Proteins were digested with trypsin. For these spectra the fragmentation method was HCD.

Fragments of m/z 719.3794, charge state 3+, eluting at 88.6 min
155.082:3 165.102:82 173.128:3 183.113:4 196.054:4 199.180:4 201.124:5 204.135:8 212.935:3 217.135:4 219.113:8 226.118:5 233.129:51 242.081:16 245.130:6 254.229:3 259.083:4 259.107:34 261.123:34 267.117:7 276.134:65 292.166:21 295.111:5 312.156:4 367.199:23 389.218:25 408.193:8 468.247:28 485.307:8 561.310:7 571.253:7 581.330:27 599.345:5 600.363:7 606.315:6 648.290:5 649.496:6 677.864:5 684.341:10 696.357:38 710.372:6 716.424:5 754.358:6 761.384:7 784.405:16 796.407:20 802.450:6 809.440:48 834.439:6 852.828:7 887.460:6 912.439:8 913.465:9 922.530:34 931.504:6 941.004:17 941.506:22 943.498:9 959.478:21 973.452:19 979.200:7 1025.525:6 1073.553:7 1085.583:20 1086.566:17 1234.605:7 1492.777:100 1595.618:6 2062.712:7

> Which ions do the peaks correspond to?
204.135 is y2, 217.135 is internal PF-CO, 226.118 is internal QP, 233.129 is internal PY-CO, 245.130 is internal PF, 259.107 is b2-NH3, 261.123 is internal PY, 276.134 is b2, 292.166 is internal YK, 367.199 is y3, 389.218 is internal PYK, 408.193 is internal PFY, 468.247 is y4, 571.253 is internal PFYY, 581.330 is y5, 684.341 is internal PFYYI, 696.357 is y6, 796.407 is internal PYKPFY, 809.440 is y7, 922.530 is y8, 941.004 is y15++, 941.506 is y15++ isotope, 1085.583 is y9, 1234.605 is b9, 1492.777 is y12

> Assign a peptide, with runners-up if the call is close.
FQPYKPFYYILDITYGK 0.99

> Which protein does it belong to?
Histone-lysine N-methyltransferase SETDB1 (SETDB1, Q15047), residues 670 to 686.

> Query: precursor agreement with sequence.
Referenced to the computed m/z of 719.3749, the error is +6.2 ppm.

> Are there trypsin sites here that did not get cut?
No site was missed.

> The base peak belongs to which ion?
The ion y12 accounts for m/z 1492.777: the last 12 residues (PFYYILDITYGK), charge 1+.